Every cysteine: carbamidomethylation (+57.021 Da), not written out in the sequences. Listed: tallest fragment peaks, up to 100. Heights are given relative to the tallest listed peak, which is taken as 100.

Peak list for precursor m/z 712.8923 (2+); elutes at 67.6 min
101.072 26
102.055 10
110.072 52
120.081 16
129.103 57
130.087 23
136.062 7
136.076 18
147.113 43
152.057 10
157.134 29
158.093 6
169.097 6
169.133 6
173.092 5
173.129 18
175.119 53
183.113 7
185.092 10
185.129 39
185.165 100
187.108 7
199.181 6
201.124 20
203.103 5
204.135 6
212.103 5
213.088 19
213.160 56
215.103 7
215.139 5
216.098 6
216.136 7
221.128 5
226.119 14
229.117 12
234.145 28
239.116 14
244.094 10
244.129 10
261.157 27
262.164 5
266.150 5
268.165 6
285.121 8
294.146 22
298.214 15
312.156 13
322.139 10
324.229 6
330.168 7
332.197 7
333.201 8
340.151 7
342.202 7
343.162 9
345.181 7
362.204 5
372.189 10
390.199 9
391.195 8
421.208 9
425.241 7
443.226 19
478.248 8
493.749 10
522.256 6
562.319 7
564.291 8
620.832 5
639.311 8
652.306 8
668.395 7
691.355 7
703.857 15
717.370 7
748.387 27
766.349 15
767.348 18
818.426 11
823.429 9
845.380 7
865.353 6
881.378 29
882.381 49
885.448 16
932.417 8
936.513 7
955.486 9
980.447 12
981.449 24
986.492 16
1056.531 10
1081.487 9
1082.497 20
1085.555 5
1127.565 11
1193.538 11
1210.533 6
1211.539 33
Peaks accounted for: 102.055: Imm-E; 110.072: Imm-H; 129.103: y1-H2O; 130.087: y1-NH3; 147.113: y1; 157.134: a2; 185.129: b2; 244.129: y2-NH3; 261.157: y2; 298.214: b3; 312.156: internal-TDL-H2O; 330.168: internal-TDL; 342.202: internal-LVE; 343.162: internal-VEN; 372.189: y3-H2O; 390.199: y3; 478.248: y8^2+; 564.291: y10^2+; 620.832: y11^2+; 717.370: y6; 818.426: y7; 823.429: b8; 936.513: b9; 955.486: y8; 1056.531: y9; 1127.565: y10
What it could be:
#1 ALIATHTDLVENK	high
Chemical formula: C62H105N17O21 | Theoretical neutral mass: 1423.7671 Da | Precursor mass error: +2.1 ppm | Share of listed intensity explained: 30% | Order not fixed by the main ion series: A1-L2

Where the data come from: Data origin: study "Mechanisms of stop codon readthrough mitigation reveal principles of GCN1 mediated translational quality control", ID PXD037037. Species listed for the study: Caenorhabditis elegans and Homo sapiens. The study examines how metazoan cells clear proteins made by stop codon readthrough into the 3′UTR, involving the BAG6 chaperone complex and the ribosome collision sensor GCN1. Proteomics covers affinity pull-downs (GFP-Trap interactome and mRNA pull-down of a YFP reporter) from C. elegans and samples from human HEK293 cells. For digestion, trypsin was used. Spectra were recorded on Q Exactive HF using HCD fragmentation.